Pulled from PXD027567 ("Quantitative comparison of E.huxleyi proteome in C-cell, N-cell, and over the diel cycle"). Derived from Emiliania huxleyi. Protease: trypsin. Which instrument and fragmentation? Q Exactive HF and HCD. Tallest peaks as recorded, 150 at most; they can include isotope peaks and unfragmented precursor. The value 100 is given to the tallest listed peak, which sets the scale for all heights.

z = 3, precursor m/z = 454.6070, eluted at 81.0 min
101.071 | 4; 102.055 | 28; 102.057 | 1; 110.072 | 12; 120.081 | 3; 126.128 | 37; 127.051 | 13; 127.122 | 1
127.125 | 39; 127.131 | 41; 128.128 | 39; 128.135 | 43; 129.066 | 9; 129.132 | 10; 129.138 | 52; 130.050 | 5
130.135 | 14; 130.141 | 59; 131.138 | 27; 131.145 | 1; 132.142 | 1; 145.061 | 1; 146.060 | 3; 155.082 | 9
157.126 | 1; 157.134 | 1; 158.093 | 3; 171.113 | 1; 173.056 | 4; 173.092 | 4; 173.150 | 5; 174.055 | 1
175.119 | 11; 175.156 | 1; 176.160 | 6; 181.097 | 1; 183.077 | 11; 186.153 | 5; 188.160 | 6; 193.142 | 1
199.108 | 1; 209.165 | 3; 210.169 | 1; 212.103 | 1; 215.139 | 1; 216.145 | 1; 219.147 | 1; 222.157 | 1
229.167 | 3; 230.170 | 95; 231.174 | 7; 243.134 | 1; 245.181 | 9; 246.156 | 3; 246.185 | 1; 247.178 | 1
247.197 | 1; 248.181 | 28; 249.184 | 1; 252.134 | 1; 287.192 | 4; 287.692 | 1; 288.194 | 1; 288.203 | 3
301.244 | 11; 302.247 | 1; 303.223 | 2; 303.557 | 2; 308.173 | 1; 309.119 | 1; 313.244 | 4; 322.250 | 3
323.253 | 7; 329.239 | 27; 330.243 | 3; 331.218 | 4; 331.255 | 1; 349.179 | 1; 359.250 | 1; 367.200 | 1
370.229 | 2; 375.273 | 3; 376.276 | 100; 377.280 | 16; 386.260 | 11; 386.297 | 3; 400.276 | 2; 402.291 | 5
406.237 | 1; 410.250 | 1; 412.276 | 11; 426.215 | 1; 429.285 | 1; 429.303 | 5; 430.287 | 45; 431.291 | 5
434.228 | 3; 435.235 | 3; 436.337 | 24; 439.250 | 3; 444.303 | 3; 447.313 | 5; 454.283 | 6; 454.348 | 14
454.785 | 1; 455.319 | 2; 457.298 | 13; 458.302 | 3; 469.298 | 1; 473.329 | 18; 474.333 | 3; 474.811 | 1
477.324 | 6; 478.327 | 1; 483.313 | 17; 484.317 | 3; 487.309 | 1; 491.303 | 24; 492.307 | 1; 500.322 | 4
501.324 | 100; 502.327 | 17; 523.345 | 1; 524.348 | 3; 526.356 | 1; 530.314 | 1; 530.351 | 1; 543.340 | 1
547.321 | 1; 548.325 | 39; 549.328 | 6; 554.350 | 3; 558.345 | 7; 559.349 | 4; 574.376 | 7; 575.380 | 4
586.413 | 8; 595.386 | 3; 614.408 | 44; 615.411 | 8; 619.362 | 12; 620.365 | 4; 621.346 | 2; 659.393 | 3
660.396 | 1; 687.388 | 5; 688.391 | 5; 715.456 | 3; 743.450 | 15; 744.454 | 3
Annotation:
mz,ion
101.071,internal AG-CO
102.055,immonium E
126.128,tag reporter
127.122,tag reporter
127.125,tag reporter
127.131,tag reporter
128.128,tag reporter
128.135,tag reporter
129.066,internal AG
129.132,tag reporter
129.138,tag reporter
130.135,tag reporter
130.141,tag reporter
131.138,tag reporter
131.145,tag reporter
132.142,tag reporter iso1
145.061,internal GD-CO
155.082,internal TA-H2O
173.056,internal GD
173.092,internal TA
215.139,internal IE-CO
230.170,intact tag
231.174,intact tag iso1
243.134,internal IE
246.156,y_2++
301.244,a_1
302.247,a_1 iso1
329.239,b_1
330.243,b_1 iso1
359.250,y_1-NH3
376.276,y_1
377.280,y_1 iso1
402.291,a_2
412.276,b_2-H2O
430.287,b_2
431.291,b_2 iso1
473.329,a_3
474.333,a_3 iso1
483.313,b_3-H2O
484.317,b_3-H2O iso1
491.303,y_2
492.307,y_2 iso1
501.324,b_3
502.327,b_3 iso1
530.314,y_3-H2O
548.325,y_3
549.328,y_3 iso1
586.413,a_4
614.408,b_4
615.411,b_4 iso1
619.362,y_4
620.365,y_4 iso1
715.456,a_5
743.450,b_5
744.454,b_5 iso1
Best candidate: (+229.16)-VTAIEAGDK(+229.16)
Confidence in the match: 99%
Not ruled out: -
Mods: a TMT 6/10/11-plex tag on the N-terminus and a TMT 6/10/11-plex tag on K9; Precursor mass error: +1.8 ppm; Share of listed intensity explained: 75%; Bond coverage: 8 of 8; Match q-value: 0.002; Neutral mass: 1360.799 Da; Order not shown by the fragments: none